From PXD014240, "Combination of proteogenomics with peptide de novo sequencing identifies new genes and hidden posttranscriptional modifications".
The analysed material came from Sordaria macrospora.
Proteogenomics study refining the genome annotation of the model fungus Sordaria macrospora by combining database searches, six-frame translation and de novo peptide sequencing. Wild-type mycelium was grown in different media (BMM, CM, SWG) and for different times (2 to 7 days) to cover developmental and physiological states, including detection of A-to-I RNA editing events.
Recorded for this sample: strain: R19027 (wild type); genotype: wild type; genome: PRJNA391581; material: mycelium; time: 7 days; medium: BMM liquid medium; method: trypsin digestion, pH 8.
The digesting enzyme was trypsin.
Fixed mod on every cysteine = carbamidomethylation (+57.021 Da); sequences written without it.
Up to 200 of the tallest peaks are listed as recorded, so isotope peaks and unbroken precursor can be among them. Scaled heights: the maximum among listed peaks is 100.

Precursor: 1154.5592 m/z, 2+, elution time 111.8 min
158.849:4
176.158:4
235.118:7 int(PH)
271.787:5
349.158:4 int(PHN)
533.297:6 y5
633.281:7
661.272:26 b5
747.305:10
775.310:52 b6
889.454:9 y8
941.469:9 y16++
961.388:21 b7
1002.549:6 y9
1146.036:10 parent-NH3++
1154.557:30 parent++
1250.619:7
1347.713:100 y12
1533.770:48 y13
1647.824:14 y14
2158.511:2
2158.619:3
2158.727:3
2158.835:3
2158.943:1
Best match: [Gln->pyro-Glu]-QEWPHNWPTFINEIISASR (good, 90%)
Modifications: cyclisation to pyroglutamate on the N-terminus; Formula: C107H150N28O30; Theoretical neutral mass: 2307.1073 Da; Mass error: -1.5 ppm; Cleavages seen: 7 of 18; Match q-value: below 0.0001; Taxon: Sordaria macrospora; Order taken from the database: Q1-W3, P4-H5, P8-F10, N12-I14, I15-R19